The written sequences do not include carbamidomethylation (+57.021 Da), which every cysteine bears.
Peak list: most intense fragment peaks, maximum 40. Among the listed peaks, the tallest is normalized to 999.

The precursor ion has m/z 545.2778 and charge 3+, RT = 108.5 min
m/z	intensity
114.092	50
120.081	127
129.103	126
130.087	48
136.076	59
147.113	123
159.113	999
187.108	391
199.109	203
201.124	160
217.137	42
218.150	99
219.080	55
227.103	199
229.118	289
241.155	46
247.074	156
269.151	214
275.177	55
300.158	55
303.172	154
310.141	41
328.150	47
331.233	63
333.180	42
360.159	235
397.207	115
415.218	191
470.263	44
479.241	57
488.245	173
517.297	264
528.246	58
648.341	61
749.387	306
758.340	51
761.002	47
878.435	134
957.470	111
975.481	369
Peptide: SVIDMLPETMGELAK
ID confidence: 0.99
Precursor mass error: +0.8 ppm | Matched intensity: 85% | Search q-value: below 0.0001 | Protein: 4-hydroxy-tetrahydrodipicolinate synthase (dapA, A1AZX2) | Residues: 139-153
Explained peaks:
mz,ion
159.11,a2
187.11,b2
975.48,y9
749.39,y7
229.12,int ID
517.30,y5
360.16,int IDM
199.11,int PE-CO
227.10,int PE
415.22,b4
488.25,y9 2+
201.12,y2-NH3
247.07,int DM
878.44,y8
129.10,y1-H2O
147.11,y1
397.21,b4-H2O
957.47,y9-H2O
218.15,y2
331.23,y3
648.34,y6
528.25,b5-H2O
479.24,y9-H2O 2+
219.08,int DM-CO
300.16,int GEL
130.09,y1-NH3
328.15,int PET
310.14,int PET-H2O

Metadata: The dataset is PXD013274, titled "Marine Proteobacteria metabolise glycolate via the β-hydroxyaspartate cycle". Species: Paracoccus denitrificans PD1222. Sample conditions: strain: PD1222; material: cells; time: mid-exponential phase; extract: SDS lysate, tryptic peptides (SP3). Cleavage enzyme: trypsin. The mass spectrometer used for acquisition was Q Exactive.